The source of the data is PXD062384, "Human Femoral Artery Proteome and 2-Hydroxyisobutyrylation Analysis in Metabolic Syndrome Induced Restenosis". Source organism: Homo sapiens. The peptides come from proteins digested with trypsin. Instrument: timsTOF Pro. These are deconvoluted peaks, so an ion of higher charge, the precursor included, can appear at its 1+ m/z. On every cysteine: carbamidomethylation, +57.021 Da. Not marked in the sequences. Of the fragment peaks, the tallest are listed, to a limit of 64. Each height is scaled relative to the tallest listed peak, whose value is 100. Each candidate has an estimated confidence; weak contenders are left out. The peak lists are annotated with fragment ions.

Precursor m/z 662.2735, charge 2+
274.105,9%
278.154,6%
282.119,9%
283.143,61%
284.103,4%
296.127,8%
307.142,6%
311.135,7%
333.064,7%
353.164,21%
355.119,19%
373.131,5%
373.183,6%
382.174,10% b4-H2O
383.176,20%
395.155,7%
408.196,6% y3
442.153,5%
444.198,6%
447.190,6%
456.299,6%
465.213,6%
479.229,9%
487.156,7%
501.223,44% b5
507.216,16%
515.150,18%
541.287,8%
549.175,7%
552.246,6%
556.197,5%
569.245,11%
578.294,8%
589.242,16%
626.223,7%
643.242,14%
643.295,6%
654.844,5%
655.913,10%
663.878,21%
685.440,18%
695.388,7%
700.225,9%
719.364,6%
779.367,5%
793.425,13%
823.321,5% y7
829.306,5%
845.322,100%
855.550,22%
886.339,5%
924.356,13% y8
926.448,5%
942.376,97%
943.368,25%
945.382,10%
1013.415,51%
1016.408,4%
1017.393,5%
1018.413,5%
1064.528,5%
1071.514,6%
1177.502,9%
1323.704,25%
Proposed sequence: VDGQTGENDM(+15.99)NK
Match confidence: fairly high, 90%
Also possible: none close
Molecular formula: C50H82N16O24S | Calculated mass: 1322.5409 Da | Error: -6.4 ppm | Matched intensity: 8% | Organism: Homo sapiens | Precursor neutral mass: 1322.532 Da | Stretches of unproven order: V1-Q4, G6-D9, M10-K12